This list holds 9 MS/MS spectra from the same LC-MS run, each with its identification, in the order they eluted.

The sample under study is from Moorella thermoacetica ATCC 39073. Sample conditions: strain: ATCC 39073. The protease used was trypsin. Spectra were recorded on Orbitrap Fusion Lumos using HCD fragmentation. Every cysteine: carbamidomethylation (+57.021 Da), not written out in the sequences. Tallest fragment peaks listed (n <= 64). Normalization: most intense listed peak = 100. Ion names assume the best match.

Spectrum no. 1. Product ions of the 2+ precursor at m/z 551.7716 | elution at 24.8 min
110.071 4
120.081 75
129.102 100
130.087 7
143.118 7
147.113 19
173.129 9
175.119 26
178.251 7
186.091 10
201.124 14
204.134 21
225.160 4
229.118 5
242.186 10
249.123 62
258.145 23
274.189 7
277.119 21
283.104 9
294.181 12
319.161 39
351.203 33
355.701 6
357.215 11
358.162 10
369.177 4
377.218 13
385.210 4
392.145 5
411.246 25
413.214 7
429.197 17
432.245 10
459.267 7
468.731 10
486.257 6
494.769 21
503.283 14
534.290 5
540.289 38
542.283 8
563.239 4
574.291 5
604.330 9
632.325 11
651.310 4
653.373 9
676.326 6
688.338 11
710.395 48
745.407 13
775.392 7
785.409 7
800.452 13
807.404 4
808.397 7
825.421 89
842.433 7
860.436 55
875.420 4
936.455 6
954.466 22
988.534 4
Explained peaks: y1 +R = 175.12, y2 +V = 274.19, y3 +H = 411.25, y4 +E = 540.29, y5 +I = 653.37, y6 +G = 710.40, y6²⁺ = 355.70, y7 +D = 825.42, y7²⁺ = 413.21, y8 +E = 954.47, b2 +FE = 277.12, b3 +D = 392.15, y7-H2O = 807.40, y7-NH3 = 808.40, y8-H2O = 936.46, y8-H2O²⁺ = 468.73, a2 = 249.12, immonium H = 110.07, immonium F = 120.08
Peptide call: FEDGIEHVR via the M+1 peak, high
Mods: none
Observed mass: 1101.529 Da (M+1 peak)

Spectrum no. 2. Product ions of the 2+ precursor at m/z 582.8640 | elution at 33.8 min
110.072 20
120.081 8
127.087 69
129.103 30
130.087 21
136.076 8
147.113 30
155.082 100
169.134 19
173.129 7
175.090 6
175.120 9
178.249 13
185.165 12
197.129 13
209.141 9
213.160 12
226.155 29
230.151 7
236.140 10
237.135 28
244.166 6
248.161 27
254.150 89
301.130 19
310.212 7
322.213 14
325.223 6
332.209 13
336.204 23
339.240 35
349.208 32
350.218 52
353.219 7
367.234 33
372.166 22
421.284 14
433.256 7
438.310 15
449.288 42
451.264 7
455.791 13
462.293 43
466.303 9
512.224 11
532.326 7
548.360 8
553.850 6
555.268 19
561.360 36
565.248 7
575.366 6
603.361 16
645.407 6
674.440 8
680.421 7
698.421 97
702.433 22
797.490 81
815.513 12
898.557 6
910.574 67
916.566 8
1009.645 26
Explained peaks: y1 +K = 147.11, y2 +T = 248.16, y3 +T = 349.21, y4 +I = 462.29, y5 +V = 561.36, y6 +H = 698.42, y7 +V = 797.49, y8 +L = 910.57, y8²⁺ = 455.79, y9 +V = 1009.65, y10²⁺ +P = 553.85, b2 +GP = 155.08, b3 +V = 254.15, b4 +L = 367.23, b5 +V = 466.30, b6 +H = 603.36, b7 +V = 702.43, b8 +I = 815.51, b9 +T = 916.57, y1-H2O = 129.10, y1-NH3 = 130.09, y2-H2O = 230.15, b3-H2O = 236.14, b9-H2O = 898.56, a2 = 127.09, a3 = 226.16, a4 = 339.24, a5 = 438.31, a6 = 575.37, a7 = 674.44, internal-PV-CO = 169.13, internal-VL-CO = 185.17, internal-PV = 197.13, internal-VH-CO = 209.14, internal-VL = 213.16, internal-VH = 237.14, internal-PVL = 310.21, internal-VHV = 336.20, internal-LVH = 350.22, internal-VLVH = 449.29, internal-HVIT = 451.26, internal-PVLVHV = 645.41, immonium H = 110.07
Peptide call: GPVLVHVITTK via the M+1 peak, high
Mods: none
Observed mass: 1163.713 Da (M+1 peak)

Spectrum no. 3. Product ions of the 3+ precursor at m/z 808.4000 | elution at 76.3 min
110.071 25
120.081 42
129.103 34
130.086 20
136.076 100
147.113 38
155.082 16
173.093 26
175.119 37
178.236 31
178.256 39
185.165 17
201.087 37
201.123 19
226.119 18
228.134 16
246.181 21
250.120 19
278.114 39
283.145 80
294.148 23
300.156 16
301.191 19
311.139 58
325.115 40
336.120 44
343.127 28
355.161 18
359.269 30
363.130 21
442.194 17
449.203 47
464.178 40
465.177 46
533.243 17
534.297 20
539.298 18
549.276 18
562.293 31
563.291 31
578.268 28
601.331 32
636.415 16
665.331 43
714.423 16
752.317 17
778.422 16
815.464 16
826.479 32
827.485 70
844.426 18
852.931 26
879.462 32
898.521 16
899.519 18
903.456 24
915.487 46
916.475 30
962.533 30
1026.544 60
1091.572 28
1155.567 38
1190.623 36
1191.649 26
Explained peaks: y1 +K = 147.11, y3 +GP = 301.19, y15²⁺ = 852.93, y16²⁺ +T = 903.46, b2 +AE = 201.09, y1-H2O = 129.10, y1-NH3 = 130.09, y15-NH3²⁺ = 844.43, a2 = 173.09, immonium H = 110.07
Peptide call: AEMANVTPEQALNHPTWVMGPK via the M+2 peak, fairly high
Mods: none
Observed mass: 2422.178 Da (M+2 peak)

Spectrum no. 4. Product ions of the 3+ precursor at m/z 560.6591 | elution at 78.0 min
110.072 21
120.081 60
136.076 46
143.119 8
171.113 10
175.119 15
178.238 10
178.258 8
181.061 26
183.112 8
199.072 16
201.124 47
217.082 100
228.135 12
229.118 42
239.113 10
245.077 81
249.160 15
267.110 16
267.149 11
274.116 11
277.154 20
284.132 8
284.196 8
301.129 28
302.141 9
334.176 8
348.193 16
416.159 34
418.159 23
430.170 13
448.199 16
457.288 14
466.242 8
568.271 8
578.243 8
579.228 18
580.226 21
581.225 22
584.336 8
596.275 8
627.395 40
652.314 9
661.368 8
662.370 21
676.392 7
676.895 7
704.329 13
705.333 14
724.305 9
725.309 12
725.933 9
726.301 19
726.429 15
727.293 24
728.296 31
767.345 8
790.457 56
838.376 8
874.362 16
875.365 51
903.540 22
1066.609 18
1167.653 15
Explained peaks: y4 = 457.29, y6 +GI = 627.40, y7 +Y = 790.46, y8 +I = 903.54, y9 +Y = 1066.61, y10 +T = 1167.65, y10²⁺ = 584.34, y12²⁺ +AL = 676.39, y13²⁺ +V = 725.93, b2 +VE = 229.12, a2 = 201.12, internal-GIG = 228.14, internal-VAL = 284.20, internal-IYG = 334.18, immonium Y = 136.08, y12²⁺ M+1 = 676.90, y13²⁺ M+1 = 726.43
Peptide call: VEVALTYIYGIGRPK via the M+1 peak, high
Mods: none
Observed mass: 1678.955 Da (M+1 peak)

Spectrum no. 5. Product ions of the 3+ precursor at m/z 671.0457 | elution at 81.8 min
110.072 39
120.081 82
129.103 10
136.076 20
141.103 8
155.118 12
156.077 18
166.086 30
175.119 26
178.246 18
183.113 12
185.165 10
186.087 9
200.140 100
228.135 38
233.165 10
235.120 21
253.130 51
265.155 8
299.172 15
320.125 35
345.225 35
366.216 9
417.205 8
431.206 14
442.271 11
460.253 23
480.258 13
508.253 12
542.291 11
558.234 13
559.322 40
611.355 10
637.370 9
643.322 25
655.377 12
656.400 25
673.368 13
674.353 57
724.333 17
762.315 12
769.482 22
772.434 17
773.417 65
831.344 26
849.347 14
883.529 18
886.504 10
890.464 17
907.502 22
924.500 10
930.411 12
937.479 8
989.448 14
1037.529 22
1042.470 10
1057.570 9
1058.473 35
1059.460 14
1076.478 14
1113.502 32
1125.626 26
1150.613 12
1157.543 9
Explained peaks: y1 +R = 175.12, y3 +GL = 345.23, y4 +N[Deamidated] = 460.25, y5 +V = 559.32, y6 +D = 674.35, y7 +V = 773.42, y8 +I = 886.50, y10 +GN = 1057.57, b6 = 656.40, b7 +L = 769.48, b8 +N = 883.53, b8²⁺ = 442.27, b11 +AGN = 1125.63, y5-NH3 = 542.29, b12-NH3²⁺ = 611.36, internal-ALN = 299.17
Peptide call: KLETLALNAGNIVDVN[Deamidated]GLR, high
Mods: deamidation on N16
Source protein: AAA+ ATPase domain-containing protein (Moth_0638, Q2RKS3)
Observed mass: 2010.115 Da

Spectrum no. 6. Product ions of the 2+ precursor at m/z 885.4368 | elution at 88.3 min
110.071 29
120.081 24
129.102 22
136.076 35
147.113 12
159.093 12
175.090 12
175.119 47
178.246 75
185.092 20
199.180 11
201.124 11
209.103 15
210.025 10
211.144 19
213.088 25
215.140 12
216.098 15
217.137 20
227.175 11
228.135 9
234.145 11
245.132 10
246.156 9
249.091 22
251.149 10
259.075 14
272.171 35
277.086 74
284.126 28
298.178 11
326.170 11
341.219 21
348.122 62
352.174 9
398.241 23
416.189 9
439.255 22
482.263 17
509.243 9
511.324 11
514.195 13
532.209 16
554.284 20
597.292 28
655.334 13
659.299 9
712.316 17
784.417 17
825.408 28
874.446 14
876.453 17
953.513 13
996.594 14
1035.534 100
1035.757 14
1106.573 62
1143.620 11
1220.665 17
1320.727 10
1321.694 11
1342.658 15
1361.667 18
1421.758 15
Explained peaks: y1 +K = 147.11, y2 +S = 234.15, y4 +TF = 482.26, y5 +D = 597.29, y6 +D = 712.32, y7 +L = 825.41, y9 +PI = 1035.53, y10 +A = 1106.57, y12 +TL = 1320.73, y13 +T = 1421.76, b2 +M[Oxidation]E = 277.09, b3 +A = 348.12, y1-H2O = 129.10, b2-CH4SO = 213.09, b2-H2O = 259.08, b3-CH4SO = 284.13, b5-H2O = 532.21, a2 = 249.09, internal-PILD = 439.26, internal-PILDD = 554.28, internal-PILDDT = 655.33, immonium F = 120.08
Peptide call: M[Oxidation]EATTLAPILDDTFSK via the M+1 peak, high
Mods: oxidation on M1
Observed mass: 1768.859 Da (M+1 peak)

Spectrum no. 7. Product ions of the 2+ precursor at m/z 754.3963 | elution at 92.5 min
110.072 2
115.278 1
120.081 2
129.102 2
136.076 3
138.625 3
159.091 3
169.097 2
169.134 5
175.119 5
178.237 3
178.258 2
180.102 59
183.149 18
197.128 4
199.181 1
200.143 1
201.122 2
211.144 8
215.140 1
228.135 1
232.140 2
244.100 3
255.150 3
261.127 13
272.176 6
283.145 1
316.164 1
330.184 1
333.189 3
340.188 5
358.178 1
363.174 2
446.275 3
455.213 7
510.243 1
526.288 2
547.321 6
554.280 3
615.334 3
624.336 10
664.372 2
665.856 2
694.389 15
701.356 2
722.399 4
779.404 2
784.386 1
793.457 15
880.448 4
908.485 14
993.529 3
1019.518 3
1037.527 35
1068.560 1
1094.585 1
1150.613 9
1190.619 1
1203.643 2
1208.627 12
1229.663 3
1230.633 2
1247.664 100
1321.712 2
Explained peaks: y1 +R = 175.12, y2 +G = 232.14, y3 +T = 333.19, y4 +I = 446.28, y5 +T = 547.32, y6 +F = 694.39, y7 +V = 793.46, y8 +D = 908.49, y9 +E = 1037.53, y10 +I = 1150.61, y11 +P = 1247.66, y11²⁺ = 624.34, b2 +LM[Oxidation] = 261.13, b3 +P = 358.18, y3-NH3 = 316.16, y9-H2O = 1019.52, y11-H2O = 1229.66, y11-NH3 = 1230.63, y11-H2O²⁺ = 615.33, b2-CH4SO = 197.13, a3 = 330.18, precursor-CH4SO²⁺ = 722.40, internal-PI-CO = 183.15, internal-PI = 211.14, internal-TI = 215.14, internal-PIE = 340.19, internal-PIED = 455.21, internal-PIEDV = 554.28, internal-PIEDVF = 701.36, immonium F = 120.08
Peptide call: LM[Oxidation]PIEDVFTITGR, high
Mods: oxidation on M2
Observed mass: 1506.778 Da

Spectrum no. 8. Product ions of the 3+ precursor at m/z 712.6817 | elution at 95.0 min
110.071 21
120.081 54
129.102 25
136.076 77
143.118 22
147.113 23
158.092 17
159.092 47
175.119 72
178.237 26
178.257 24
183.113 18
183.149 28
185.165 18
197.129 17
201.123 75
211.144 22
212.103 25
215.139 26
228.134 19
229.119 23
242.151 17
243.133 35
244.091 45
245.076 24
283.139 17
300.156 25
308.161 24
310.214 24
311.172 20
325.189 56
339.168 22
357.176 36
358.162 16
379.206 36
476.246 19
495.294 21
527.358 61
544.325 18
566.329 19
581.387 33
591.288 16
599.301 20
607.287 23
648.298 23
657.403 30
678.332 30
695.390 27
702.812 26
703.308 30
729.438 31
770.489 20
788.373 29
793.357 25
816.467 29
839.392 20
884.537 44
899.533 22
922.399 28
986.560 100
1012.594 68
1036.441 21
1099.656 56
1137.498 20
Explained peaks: y1 +R = 175.12, y4 +ETA = 476.25, y5 +M = 607.29, y6 +A = 678.33, y7 +D = 793.36, y8 +E = 922.40, y9 +N = 1036.44, y10 +T = 1137.50, b2 +EV = 229.12, y1-NH3 = 158.09, a2 = 201.12
Peptide call: EVVDEIITVTNEDAMETAR via the M+1 peak, high
Mods: none
Source protein: Cysteine synthase (Moth_1706, Q2RHT1)
Observed mass: 2135.023 Da (M+1 peak)

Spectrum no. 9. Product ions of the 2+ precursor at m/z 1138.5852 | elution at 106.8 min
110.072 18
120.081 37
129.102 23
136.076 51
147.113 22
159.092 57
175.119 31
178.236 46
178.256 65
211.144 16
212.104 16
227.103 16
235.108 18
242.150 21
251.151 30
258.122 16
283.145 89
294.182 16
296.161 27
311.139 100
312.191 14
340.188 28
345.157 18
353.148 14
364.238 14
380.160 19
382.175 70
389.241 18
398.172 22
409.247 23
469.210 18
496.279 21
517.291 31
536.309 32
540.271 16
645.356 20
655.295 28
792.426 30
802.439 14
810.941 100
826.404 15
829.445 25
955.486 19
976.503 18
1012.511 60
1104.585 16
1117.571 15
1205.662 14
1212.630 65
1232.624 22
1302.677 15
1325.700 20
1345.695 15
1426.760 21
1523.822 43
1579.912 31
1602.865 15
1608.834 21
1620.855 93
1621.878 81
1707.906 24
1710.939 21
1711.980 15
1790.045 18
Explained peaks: y1 +K = 147.11, y3 +LE = 389.24, y4 +Q = 517.29, y5 +Q = 645.36, y6 +F = 792.43, y7 +Y = 955.49, y8 +G = 1012.51, y10 +SL = 1212.63, y11 +I = 1325.70, y12 +T = 1426.76, y13 +P = 1523.82, y14 +P = 1620.86, y14²⁺ = 810.94, y15 +S = 1707.91, b2 +FY = 311.14, b3 +A = 382.18, b5 +WS = 655.30, y1-H2O = 129.10, y14-H2O = 1602.87, b12-H2O = 1302.68, a2 = 283.15, internal-YA = 235.11, internal-QL = 242.15, internal-AW = 258.12, internal-PTI-H2O = 294.18, internal-PPT = 296.16, internal-PTI = 312.19, internal-AWS = 345.16, internal-PPTI = 409.25, internal-PPTIS = 496.28, immonium F = 120.08, immonium Y = 136.08, immonium W = 159.09
Peptide call: FYAWSPPTISLGYFQQLEK via the M+1 peak, fairly high
Mods: none
Source protein: Octanoyltransferase LipM (lipM, Q2RH52)
Observed mass: 2275.156 Da (M+1 peak)